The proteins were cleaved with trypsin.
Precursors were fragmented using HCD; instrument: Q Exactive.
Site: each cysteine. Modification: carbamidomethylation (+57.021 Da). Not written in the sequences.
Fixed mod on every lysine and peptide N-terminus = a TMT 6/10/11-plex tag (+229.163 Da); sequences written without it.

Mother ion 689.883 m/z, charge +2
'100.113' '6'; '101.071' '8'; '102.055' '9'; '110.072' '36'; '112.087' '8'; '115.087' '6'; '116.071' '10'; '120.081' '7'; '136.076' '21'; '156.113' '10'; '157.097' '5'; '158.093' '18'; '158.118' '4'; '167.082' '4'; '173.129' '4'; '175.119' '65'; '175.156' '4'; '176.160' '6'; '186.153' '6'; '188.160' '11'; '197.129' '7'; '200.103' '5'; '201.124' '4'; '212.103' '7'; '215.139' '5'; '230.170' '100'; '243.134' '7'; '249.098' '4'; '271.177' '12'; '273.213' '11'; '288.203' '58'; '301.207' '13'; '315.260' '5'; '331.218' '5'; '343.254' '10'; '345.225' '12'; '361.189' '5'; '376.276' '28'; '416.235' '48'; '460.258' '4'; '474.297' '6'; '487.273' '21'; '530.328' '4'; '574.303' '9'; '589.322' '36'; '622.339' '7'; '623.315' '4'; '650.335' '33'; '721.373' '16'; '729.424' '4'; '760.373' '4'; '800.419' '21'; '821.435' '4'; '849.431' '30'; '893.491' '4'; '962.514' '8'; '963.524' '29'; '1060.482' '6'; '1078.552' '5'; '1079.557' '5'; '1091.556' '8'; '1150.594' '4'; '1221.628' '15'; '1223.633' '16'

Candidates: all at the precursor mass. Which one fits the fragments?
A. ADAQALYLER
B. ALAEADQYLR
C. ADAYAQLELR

C

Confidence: very high
Labelled peaks:
m/z 101.071: immonium Q
m/z 102.055: immonium E
m/z 112.087: immonium R-NH3
m/z 136.076: immonium Y
m/z 158.093: y_1-NH3
m/z 175.119: y_1
m/z 200.103: AQ internal
m/z 215.139: LE-CO internal
m/z 230.170: tag ion
m/z 243.134: LE internal
m/z 271.177: y_2-NH3
m/z 273.213: a_1
m/z 288.203: y_2
m/z 301.207: b_1
m/z 416.235: b_2
m/z 487.273: b_3
m/z 530.328: y_4
m/z 622.339: a_4
m/z 650.335: b_4
m/z 721.373: b_5
m/z 729.424: y_6
m/z 821.435: a_6
m/z 849.431: b_6
m/z 962.514: b_7
m/z 963.524: y_8
m/z 1078.552: y_9
m/z 1079.557: y_9 13C
m/z 1091.556: b_8